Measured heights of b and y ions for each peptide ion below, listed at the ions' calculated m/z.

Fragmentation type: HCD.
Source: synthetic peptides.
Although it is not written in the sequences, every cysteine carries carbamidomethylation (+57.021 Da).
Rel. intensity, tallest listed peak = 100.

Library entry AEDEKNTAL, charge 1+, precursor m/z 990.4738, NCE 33
201.087; 37 (b2)
316.114; 66 (b3)
445.157; 62 (b4)
546.325; 48 (y5)
573.251; 37 (b5)
675.367; 24 (y6)
687.294; 100 (b6)
788.342; 62 (b7)
790.394; 25 (y7)
859.379; 50 (b8)

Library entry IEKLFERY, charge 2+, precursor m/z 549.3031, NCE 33
182.081; 10 (y1)
243.134; 19 (b2)
338.182; 9 (y2)
371.229; 8 (b3)
428.240; 42 (y6^2+)
458.766; 3 (b7^2+)
467.225; 13 (y3)
492.761; 15 (y7^2+)
614.293; 81 (y4)
727.377; 100 (y5)
855.472; 70 (y6)
984.515; 29 (y7)

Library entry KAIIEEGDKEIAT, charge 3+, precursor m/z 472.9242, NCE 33
120.066; 100 (y1)
191.103; 12 (y2)
200.139; 8 (b2)
278.179; 1 (b5^2+)
313.223; 22 (b3)
426.307; 23 (b4)
492.772; 1 (b9^2+)
555.350; 12 (b5)
557.293; 20 (b10^2+)
613.835; 6 (b11^2+)
649.354; 1 (b12^2+)
684.393; 4 (b6)
733.373; 2 (y7)
856.441; 7 (b8)
984.536; 2 (b9)
1113.579; 1 (b10)

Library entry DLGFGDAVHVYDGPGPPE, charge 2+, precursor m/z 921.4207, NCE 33
229.118; 11 (b2)
245.113; 46 (y2)
286.140; 15 (b3)
342.166; 100 (y3)
399.187; 6 (y4)
433.208; 1 (b4)
490.230; 1 (b5)
496.240; 12 (y5)
553.262; 7 (y6)
668.289; 1 (y7)
676.294; 4 (b7)
775.362; 4 (b8)
831.352; 2 (y8)
912.421; 14 (b9)
1011.489; 11 (b10)
1067.479; 2 (y10)
1174.553; 4 (b11)
1289.580; 6 (b12)
1346.601; 7 (b13)
1409.633; 2 (y14)
1500.675; 10 (b15)

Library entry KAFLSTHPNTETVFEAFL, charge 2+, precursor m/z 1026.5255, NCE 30
132.102; 3 (y1)
200.139; 4 (b2)
279.170; 38 (y2)
347.208; 3 (b3)
350.207; 6 (y3)
460.292; 7 (b4)
479.250; 4 (y4)
547.324; 3 (b5)
549.291; 2 (b10^2+)
613.812; 12 (b11^2+)
626.318; 5 (y5)
648.372; 5 (b6)
664.336; 51 (b12^2+)
713.870; 59 (b13^2+)
785.430; 40 (b7)
787.404; 53 (b14^2+)
851.925; 88 (b15^2+)
882.483; 4 (b8)
887.444; 100 (b16^2+)
960.978; 21 (b17^2+)
996.526; 4 (b9)
1097.574; 3 (b10)
1226.616; 9 (b11)
1267.620; 3 (y11)
1327.664; 7 (b12)
1426.733; 15 (b13)